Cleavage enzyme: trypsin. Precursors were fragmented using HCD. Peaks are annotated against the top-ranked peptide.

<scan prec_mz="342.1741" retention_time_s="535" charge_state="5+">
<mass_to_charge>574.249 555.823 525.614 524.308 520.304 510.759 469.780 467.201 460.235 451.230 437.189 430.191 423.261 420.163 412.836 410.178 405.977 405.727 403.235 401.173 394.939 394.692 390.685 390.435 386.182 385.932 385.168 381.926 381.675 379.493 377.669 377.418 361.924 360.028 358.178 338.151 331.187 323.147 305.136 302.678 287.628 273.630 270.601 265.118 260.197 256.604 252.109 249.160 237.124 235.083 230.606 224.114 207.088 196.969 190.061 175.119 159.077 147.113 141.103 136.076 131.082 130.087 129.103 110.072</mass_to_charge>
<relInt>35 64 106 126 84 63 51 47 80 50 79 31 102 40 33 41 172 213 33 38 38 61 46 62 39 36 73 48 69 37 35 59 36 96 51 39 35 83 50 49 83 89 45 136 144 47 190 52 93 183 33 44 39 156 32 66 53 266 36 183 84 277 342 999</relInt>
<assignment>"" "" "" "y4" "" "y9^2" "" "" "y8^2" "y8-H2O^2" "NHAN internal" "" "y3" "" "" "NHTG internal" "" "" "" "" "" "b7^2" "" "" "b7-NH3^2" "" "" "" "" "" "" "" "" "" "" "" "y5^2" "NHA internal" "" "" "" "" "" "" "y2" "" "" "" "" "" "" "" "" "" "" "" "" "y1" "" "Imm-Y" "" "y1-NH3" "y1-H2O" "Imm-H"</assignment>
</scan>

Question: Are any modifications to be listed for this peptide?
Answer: Negative.

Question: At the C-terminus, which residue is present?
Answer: Lysine, written K.

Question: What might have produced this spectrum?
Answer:
* INHANHTGSNHTYLK, probability 0.99

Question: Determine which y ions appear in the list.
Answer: y1, y2, y3, y4, y5, y8 and y9.

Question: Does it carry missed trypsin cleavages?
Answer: No.